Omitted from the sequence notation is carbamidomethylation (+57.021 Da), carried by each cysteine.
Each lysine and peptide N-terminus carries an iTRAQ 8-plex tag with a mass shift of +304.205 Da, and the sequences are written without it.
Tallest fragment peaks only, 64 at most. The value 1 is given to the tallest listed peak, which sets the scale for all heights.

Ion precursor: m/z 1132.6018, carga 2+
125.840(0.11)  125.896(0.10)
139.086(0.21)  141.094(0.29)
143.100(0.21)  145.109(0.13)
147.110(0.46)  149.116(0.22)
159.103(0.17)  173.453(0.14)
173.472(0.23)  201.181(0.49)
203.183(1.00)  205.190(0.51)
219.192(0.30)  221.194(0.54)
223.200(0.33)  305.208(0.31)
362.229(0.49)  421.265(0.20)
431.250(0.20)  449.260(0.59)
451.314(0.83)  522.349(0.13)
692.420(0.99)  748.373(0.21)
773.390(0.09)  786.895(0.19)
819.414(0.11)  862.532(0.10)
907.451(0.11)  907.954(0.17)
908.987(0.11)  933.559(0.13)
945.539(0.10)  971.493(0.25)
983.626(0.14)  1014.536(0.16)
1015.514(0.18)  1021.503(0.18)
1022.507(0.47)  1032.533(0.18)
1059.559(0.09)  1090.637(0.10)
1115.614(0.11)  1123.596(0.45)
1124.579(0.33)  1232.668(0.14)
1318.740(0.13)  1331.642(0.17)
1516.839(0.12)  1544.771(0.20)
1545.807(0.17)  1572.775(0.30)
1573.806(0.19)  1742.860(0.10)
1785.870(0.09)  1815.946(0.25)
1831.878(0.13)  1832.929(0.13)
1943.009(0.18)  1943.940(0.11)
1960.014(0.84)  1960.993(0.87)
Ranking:
1. GSP[+15.9949]GEAGRP[+15.9949]GEAGLP[+15.9949]GAK: likely, 70%
Measured neutral mass: 2263.189 Da
Explained peaks: 451.314 y1; 522.349 y2; 692.420 y4; 862.532 y6; 933.559 y7; 1232.668 y10; 1516.839 y13; 1815.946 y16; 362.229 b1; 449.260 b2; 748.373 b5; 819.414 b6; 1032.533 b8; 1331.642 b11; 1572.775 b14; 786.895 b14^2; 1742.860 b16; 907.451 b17^2; 431.250 b2-H2O; 1014.536 b8-H2O; 1015.514 b8-NH3; 421.265 a2; 1123.596 precursor-H2O^2; 907.954 b17^2 M+1

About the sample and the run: Origin (species): Sus scrofa domesticus. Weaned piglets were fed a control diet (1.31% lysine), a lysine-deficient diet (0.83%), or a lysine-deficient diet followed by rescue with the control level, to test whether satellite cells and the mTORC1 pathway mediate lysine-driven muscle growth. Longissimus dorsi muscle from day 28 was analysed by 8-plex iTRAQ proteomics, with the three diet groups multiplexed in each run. Conditions of this sample: run type: fraction series; strain: Duroc x Landrace x Large White crossbred; material: longissimus dorsi skeletal muscle; multiplexed diets: control (1.31% lysine), lysine deficiency (0.83% lysine), lysine rescue, pooled reference; fraction: 8. Digestion was done with trypsin. Mass spectrometer: Orbitrap Fusion. Fragmentation method: HCD.